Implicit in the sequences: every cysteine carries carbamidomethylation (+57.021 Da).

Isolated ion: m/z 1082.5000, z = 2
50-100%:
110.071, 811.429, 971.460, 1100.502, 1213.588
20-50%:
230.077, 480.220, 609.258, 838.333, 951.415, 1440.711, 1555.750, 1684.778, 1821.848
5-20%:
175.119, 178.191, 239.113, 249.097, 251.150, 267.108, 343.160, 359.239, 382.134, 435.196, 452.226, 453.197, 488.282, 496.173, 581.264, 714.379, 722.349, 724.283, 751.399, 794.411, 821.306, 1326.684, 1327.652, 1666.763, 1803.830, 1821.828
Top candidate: NDIHEDNLLECPPEELAR (prob. 0.99)
Mods: only the fixed ones; Elemental formula: C90H142N26O34S; Mass error: -2.2 ppm; Bond coverage: 14 of 17; Measured neutral mass: 2162.985 Da
Fragment annotation: 175.119 y_1, 359.239 y_3, 488.282 y_4, 714.379 y_6, 811.429 y_7, 971.460 y_8, 1100.502 y_9, 1213.588 y_10, 1326.684 y_11, 1440.711 y_12, 1555.750 y_13, 1684.778 y_14, 1821.848 y_15, 230.077 b_2, 343.160 b_3, 480.220 b_4, 609.258 b_5, 724.283 b_6, 838.333 b_7, 951.415 b_8, 794.411 y_7-NH3, 1666.763 y_14-H2O, 1803.830 y_15-H2O, 821.306 b_7-NH3, 452.226 a_4, 581.264 a_5, 239.113 internal-HE-CO, 249.097 internal-HE-H2O, 251.150 internal-IH, 267.108 internal-HE, 382.134 internal-HED, 453.197 internal-PPEE, 110.071 Imm-H

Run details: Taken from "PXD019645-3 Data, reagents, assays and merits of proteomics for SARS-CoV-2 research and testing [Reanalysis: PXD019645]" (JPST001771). The digest was prepared with trypsin. Mass spectrometer used: Orbitrap Fusion Lumos.